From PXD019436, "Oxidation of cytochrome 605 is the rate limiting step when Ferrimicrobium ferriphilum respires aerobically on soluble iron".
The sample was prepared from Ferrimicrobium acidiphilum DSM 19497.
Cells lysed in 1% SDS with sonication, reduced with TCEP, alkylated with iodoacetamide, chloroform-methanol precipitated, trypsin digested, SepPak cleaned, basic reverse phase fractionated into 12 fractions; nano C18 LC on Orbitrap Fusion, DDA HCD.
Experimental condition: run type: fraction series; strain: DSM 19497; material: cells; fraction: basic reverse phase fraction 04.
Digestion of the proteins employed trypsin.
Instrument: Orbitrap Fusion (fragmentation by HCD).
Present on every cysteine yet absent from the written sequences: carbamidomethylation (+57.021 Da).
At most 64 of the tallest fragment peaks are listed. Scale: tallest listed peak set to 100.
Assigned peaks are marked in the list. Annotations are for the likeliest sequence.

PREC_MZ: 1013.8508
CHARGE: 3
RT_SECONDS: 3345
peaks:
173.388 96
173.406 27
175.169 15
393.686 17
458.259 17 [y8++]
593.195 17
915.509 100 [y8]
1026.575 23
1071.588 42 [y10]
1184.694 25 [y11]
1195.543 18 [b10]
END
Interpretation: ISDDYLDPLYFEPSSLLGVPGLLTCVR
Match confidence: 0.60